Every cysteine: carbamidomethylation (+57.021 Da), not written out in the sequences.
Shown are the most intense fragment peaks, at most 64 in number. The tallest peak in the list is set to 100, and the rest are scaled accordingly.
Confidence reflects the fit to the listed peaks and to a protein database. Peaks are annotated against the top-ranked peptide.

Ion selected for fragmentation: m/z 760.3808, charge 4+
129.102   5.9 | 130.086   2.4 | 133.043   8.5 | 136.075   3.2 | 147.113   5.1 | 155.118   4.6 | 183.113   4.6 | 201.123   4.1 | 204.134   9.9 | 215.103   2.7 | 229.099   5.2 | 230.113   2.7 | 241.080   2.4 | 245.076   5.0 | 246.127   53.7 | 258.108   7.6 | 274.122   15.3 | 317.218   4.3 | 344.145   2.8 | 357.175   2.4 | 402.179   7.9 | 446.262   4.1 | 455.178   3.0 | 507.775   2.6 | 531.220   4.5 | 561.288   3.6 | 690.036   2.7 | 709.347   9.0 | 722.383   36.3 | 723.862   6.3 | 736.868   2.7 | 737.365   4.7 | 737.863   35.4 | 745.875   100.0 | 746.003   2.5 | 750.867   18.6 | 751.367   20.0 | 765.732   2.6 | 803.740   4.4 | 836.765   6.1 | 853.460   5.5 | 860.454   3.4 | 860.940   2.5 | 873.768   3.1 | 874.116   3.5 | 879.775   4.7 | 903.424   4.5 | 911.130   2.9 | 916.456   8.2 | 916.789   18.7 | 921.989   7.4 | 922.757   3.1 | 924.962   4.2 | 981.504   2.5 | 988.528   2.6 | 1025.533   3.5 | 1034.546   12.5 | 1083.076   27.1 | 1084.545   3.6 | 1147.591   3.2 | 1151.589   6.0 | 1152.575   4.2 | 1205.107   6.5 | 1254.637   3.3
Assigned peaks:
| m/z | ion |
|---|---|
| 129.102 | y1-H2O |
| 130.086 | y1-NH3 |
| 133.043 | a1 |
| 136.075 | immonium Y |
| 147.113 | y1 |
| 183.113 | int VT-H2O |
| 201.123 | int VT |
| 204.134 | y2 |
| 215.103 | int VD |
| 230.113 | int QE-CO |
| 245.076 | int DE |
| 246.127 | a2 |
| 258.108 | int QE |
| 274.122 | b2 |
| 317.218 | y3 |
| 344.145 | int EVD |
| 357.175 | int QEV |
| 402.179 | b3 |
| 446.262 | y4 |
| 531.220 | b4 |
| 561.288 | y5 |
| 690.036 | y19^3+ |
| 722.383 | y20^3+ |
| 803.740 | y22^3+ |
| 836.765 | y23^3+ |
| 853.460 | y16^2+ |
| 879.775 | y24^3+ |
| 921.989 | y17^2+ |
| 988.528 | y10 |
| 1025.533 | y19-H2O^2+ |
| 1034.546 | y19^2+ |
| 1083.076 | y20^2+ |
| 1147.591 | y21^2+ |
| 1151.589 | y11 |
| 1205.107 | y22^2+ |
| 1254.637 | y23^2+ |
Candidates, best first:
1. CLQEVDEPPQHALRVDYAGVTVDELGK, 99%
PTMs: only the fixed ones
Molecular formula: C131H208N36O45S
Precursor mass error: +4.1 ppm
Matched intensity: 51%
Protein match: Phosphatidylethanolamine-binding protein 1 (Pebp1, P70296)
Residues: 13-39
Observed mass: 3037.494 Da
Residues the ladder does not order: C1-L2, P9-Q10, A12-D16, A18-V22

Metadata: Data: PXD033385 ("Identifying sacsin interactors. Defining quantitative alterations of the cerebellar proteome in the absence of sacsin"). Species listed for the study: Homo sapiens and Mus musculus. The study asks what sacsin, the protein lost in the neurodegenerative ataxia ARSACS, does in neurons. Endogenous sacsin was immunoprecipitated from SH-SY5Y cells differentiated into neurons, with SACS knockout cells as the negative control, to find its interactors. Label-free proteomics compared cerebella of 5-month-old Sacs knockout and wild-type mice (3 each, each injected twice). Experimental condition: strain: C57BL/6; material: cerebellum; genotype: Sacs knockout; extract: whole tissue lysate (8 M urea); method: Orbitrap Exploris 480. Digestion of the proteins employed trypsin. Fragmentation method: HCD.